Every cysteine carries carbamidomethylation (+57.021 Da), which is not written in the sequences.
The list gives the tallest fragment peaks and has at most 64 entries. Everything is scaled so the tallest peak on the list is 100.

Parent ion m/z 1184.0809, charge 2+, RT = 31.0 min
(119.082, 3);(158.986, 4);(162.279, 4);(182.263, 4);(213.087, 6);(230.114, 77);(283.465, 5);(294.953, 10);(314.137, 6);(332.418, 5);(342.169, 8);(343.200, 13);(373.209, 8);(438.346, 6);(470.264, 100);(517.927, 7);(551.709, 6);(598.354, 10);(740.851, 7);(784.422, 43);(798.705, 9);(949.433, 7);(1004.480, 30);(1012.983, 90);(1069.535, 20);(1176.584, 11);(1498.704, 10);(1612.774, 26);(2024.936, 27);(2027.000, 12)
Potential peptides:
1. TQIPDTVNGGNSGNLDGEKPPEK: probable
Monoisotopic mass: 2366.1350 Da; Matched intensity: 84%; Protein match: Ras-related protein Rab-27B (RAB27B, O00194); Location: 192-214; Organism: Homo sapiens
Peak annotations:
373.21	y3+ +PEK
470.26	y4+ +P
598.35	y5+ +K
784.42	y7+ +GE
1498.70	y15+
1612.77	y16+ +N
2024.94	y20+
1012.98	y20++
1069.54	y21++ +I
230.11	b2+ +TQ
343.20	b3+ +I
949.43	b19++
740.85	y15-H2O++
1004.48	y20-NH3++
213.09	b2-NH3+
314.14	PDT internal

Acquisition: Derived from Homo sapiens. For digestion, trypsin was used. Fragmentation method: HCD.